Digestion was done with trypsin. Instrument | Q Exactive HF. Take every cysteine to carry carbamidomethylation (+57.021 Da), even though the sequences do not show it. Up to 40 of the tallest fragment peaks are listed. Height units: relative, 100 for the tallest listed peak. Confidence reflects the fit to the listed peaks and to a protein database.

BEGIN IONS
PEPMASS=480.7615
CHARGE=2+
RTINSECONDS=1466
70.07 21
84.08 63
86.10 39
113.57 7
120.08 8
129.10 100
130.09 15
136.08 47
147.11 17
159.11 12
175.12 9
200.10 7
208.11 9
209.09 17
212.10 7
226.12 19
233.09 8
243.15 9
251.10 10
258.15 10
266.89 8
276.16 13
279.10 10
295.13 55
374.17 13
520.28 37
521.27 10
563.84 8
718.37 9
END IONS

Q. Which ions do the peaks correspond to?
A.
mz,ion
147.11,y1 +K
276.16,y2 +E
520.28,y4 +PF
718.37,y6 +PT
243.15,b2 +KN
129.10,y1-H2O
130.09,y1-NH3
258.15,y2-H2O
226.12,b2-NH3
521.27,b5-NH3
70.07,Imm-P
84.08,Imm-K-NH3
120.08,Imm-F

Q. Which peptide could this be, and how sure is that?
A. {"KNPTPFEK": 0.99}

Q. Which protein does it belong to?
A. Anaerobic ribonucleoside-triphosphate reductase (nrdD, A0A0H2UN67), residues 597 to 604.

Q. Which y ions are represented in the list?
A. y1, y2, y4 and y6.